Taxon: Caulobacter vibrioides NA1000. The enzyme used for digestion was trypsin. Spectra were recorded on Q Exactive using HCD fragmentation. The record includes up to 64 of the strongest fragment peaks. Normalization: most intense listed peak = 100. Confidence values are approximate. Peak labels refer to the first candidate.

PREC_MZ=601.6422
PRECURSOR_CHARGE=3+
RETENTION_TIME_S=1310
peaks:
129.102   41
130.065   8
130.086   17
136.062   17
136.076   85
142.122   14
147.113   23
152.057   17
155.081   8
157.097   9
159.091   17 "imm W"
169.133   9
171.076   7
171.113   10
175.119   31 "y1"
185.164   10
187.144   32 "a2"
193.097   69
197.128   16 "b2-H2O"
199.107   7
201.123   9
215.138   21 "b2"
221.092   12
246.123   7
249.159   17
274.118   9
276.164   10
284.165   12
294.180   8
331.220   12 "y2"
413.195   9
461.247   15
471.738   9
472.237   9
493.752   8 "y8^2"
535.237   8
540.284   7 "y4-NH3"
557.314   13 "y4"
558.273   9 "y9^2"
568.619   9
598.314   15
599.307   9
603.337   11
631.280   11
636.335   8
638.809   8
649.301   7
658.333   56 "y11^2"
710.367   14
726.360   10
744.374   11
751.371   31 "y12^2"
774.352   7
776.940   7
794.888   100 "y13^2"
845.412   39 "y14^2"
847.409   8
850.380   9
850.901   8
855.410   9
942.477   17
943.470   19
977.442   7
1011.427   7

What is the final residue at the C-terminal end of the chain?
Arginine, R.

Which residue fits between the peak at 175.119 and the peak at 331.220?
Subtraction gives 156.101, which matches the residue mass of arginine (R) (156.101).

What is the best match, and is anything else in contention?
- LTSWLSEQATEPERR [0.99]

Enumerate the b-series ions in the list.
b2.

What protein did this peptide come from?
Phosphoglycerate mutase family protein (CCNA_01413, A0A0H3C7A6), residues 130 to 144.

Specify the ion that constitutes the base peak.
The peak at m/z 794.888 comes from y13^2, that is, the last 13 residues (SWLSEQATEPERR), charge 2+.